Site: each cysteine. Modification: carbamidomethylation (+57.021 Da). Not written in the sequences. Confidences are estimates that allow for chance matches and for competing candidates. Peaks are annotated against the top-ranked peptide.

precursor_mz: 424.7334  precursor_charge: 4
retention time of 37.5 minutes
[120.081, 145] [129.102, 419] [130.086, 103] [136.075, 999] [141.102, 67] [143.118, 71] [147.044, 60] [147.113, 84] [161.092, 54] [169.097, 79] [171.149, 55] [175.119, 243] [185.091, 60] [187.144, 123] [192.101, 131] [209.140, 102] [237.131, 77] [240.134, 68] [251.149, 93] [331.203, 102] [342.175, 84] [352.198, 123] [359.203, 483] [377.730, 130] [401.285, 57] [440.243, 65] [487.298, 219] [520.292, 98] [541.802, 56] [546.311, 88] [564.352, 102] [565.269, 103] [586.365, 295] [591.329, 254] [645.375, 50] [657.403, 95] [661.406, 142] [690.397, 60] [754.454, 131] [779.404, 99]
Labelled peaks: 136.075 imm. Y, 141.102 internal PA-CO, 169.097 internal PA, 175.119 y1, 185.091 internal PS, 251.149 internal LH, 342.175 y3-NH3, 352.198 internal TLH, 359.203 y3, 377.730 y7^2, 440.243 y12^3, 487.298 y4, 541.802 y10^2, 586.365 y5, 591.329 y11^2, 657.403 y6, 754.454 y7
Interpretation: YTLHVVDNPAVKPSR (99%)
Modifications: none | Elemental formula: C76H122N22O22 | Calculated monoisotopic mass: 1694.9104 Da | Intensity explained: 59% | Bonds covered: 9 of 14 | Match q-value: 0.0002 | Organism: Mus musculus | Neutral mass: 1694.904 Da | Order not shown by the fragments: Y1-L3, V6-N8, P13-S14

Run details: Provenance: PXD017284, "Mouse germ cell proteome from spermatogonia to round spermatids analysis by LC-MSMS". Sample from Mus musculus. Conditions of this sample: material: male germ cells; fraction: fraction 4. The sample was digested using trypsin. Data were collected with HCD fragmentation on Q Exactive HF.